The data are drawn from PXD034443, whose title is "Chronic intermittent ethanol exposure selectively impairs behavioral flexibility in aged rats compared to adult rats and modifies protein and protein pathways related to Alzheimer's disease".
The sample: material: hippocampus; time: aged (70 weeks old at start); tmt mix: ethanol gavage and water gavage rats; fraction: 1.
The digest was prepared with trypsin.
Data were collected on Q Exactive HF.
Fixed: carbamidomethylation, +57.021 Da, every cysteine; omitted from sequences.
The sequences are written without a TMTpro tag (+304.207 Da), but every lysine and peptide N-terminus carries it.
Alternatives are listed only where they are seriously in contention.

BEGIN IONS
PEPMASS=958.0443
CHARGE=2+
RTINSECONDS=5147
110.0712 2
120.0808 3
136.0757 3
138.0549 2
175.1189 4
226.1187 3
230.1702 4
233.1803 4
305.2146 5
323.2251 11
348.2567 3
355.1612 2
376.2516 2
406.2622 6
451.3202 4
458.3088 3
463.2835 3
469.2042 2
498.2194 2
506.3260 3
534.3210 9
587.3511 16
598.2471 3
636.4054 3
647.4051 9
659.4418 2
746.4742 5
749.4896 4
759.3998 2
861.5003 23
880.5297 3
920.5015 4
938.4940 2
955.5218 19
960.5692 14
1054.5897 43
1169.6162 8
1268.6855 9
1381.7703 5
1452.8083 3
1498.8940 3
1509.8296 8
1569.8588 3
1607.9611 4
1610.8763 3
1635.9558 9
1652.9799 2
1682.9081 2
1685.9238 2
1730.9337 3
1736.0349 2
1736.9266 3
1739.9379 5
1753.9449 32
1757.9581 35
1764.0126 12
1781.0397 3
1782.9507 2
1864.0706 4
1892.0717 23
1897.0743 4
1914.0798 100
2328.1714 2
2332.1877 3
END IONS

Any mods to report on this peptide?
Negative.

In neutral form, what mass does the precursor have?
The m/z less the proton mass (1.00728), all multiplied by 2, is 1914.074 Da.

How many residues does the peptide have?
Peptide length = 16 residues.

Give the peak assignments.
y1 at 175.1189; y4 at 458.3088; y5 at 587.3511; y7 at 759.3998; y9 at 955.5218; y10 at 1054.5897; y11 at 1169.6162; y12 at 1268.6855; y13 at 1381.7703; y14 at 1452.8083; y15 at 1509.8296; b1 at 406.2622; b2 at 463.2835; b3 at 534.3210; b4 at 647.4051; b5 at 746.4742; b6 at 861.5003; b7 at 960.5692; y9-NH3 at 938.4940; a3 at 506.3260; int(PVGDE) at 498.2194; cleaved tag at 305.2146

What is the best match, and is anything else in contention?
TGAIVDVPVGDELLGR, 99%